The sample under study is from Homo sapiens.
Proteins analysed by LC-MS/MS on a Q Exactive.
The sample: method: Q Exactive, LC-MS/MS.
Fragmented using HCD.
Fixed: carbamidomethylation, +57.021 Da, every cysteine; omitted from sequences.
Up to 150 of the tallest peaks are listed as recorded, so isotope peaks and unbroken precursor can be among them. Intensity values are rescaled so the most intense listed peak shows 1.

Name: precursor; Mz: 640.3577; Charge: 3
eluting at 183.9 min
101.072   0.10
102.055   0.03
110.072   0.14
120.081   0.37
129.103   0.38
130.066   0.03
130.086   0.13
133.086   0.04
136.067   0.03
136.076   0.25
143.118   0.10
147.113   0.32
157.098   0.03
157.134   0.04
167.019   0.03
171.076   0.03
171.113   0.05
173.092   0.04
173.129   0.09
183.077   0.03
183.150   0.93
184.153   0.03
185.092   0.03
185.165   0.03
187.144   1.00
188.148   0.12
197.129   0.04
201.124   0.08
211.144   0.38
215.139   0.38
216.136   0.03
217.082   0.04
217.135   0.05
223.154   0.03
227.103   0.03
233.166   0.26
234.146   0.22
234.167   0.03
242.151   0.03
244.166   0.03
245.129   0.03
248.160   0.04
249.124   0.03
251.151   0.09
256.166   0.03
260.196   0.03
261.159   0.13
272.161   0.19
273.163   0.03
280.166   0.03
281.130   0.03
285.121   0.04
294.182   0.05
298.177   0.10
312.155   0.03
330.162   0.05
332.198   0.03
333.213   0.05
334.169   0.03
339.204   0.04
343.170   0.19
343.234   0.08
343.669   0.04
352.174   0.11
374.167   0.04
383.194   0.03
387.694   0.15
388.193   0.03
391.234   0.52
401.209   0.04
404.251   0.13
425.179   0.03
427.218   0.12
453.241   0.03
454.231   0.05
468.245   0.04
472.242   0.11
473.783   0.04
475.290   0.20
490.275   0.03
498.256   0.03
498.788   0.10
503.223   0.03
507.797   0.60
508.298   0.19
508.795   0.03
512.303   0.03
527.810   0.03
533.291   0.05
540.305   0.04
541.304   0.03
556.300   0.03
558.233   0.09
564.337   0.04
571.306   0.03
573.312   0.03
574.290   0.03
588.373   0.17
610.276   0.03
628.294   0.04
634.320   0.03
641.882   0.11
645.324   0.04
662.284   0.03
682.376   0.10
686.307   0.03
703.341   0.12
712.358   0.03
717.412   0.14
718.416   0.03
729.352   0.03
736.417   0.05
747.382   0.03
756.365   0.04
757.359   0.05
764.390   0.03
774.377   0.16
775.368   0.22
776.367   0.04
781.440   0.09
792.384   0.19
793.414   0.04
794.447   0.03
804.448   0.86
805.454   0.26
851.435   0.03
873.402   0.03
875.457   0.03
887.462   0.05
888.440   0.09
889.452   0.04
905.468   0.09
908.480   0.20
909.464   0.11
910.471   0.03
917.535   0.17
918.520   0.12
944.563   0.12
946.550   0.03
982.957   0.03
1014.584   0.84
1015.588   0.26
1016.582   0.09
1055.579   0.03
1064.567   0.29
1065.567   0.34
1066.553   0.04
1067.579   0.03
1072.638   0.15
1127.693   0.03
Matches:
1. IFASNTSALPISEIAAVSK (confidence 0.99)
Modifications: none | Molecular formula: C86H143N21O28 | Mass error: +5.3 ppm | Matched intensity: 46% | Protein match: Trifunctional enzyme subunit alpha, mitochondrial (HADHA, P40939) | Neutral mass: 1918.051 Da
Explained peaks:
* 102.055 = imm(E)
* 120.081 = imm(F)
* 129.103 = y1-H2O
* 130.086 = y1-NH3
* 147.113 = y1
* 216.136 = y2-H2O
* 233.166 = a2
* 234.146 = y2
* 234.167 = a2+i
* 242.151 = internal AAV
* 256.166 = internal IAA
* 261.159 = b2
* 272.161 = internal SAL
* 273.163 = internal SAL+i
* 280.166 = internal PIS-H2O
* 298.177 = internal PIS
* 332.198 = b3
* 333.213 = y3
* 374.167 = internal ASNT
* 404.251 = y4
* 427.218 = internal PISE
* 475.290 = y5
* 498.788 = y10-H2O^2
* 507.797 = y10^2
* 508.298 = y10^2+i
* 508.795 = y10^2+2i
* 540.305 = internal PISEI
* 541.304 = internal PISEI+i
* 564.337 = y11^2
* 588.373 = y6
* 634.320 = b6
* 703.341 = b7-H2O
* 717.412 = y7
* 718.416 = y7+i
* 764.390 = a8
* 774.377 = b8-H2O
* 775.368 = b8-NH3
* 776.367 = b8-NH3+i
* 792.384 = b8
* 804.448 = y8
* 805.454 = y8+i
* 887.462 = b9-H2O
* 888.440 = b9-NH3
* 905.468 = b9
* 917.535 = y9
* 1014.584 = y10
* 1015.588 = y10+i